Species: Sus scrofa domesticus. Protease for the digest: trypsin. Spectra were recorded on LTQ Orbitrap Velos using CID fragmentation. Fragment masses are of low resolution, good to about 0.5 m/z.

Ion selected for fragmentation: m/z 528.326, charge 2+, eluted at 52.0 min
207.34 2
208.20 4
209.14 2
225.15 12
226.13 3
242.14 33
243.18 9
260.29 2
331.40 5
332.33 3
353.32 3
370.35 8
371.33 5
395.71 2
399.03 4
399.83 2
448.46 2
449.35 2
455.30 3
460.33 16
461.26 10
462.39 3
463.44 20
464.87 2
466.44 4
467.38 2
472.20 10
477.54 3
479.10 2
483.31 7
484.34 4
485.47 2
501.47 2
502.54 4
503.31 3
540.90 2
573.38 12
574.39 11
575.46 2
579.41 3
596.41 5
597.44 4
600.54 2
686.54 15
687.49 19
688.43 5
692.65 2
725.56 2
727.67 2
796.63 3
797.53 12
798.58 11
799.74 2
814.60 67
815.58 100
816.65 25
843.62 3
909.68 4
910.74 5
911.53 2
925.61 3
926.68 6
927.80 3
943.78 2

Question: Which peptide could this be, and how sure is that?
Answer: LQQLIEALK
Conf.: high
Close rivals: none close

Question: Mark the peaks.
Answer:
225.15 b2-NH3
242.14 b2
260.29 y2
331.40 y3
353.32 b3-NH3
370.35 b3
460.33 y4
466.44 b4-NH3
472.20 y8^2
483.31 b4
573.38 y5
579.41 b5-NH3
596.41 b5
686.54 y6
725.56 b6
797.53 y7-NH3
814.60 y7
909.68 b8
925.61 y8-NH3